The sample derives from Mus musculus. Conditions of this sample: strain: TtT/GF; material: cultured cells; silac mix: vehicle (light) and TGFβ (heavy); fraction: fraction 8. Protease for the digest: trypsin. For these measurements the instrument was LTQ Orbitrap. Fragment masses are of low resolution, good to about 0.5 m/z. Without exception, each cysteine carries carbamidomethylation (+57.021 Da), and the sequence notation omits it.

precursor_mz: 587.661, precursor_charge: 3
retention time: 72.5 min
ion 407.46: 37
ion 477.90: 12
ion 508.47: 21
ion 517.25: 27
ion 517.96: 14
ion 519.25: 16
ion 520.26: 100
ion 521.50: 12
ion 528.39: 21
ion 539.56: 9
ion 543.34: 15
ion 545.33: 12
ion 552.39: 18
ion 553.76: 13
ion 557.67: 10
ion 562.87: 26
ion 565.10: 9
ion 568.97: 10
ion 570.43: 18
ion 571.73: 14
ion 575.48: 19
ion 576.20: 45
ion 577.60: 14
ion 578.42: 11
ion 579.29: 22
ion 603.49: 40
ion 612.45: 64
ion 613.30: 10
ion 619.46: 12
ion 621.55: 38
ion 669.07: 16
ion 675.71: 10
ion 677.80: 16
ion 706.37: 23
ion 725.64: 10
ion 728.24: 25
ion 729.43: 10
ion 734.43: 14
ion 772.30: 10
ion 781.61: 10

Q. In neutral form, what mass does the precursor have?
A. 1759.961 Da; that is (m/z − 1.00728) times 3.

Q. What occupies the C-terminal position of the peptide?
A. The residue is arginine (R).

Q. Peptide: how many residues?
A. 15 residues.

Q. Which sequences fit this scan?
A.
#1 LSFQHDPETSVLILR[Label:13C(6)] (prob. 0.99)

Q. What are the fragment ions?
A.
m/z 520.26: y4
m/z 612.45: b11-18^2
m/z 621.55: b11^2
m/z 407.46: y3
m/z 517.25: y9^2
m/z 728.24: b6
m/z 706.37: y6
m/z 528.39: b9^2
m/z 677.80: b12^2
m/z 571.73: b10^2
m/z 734.43: b13^2
m/z 619.46: y5
m/z 477.90: b8^2
m/z 729.43: b6 M+1

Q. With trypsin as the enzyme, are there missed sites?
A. There are none.

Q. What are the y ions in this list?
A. y3, y4, y5, y6 and y9.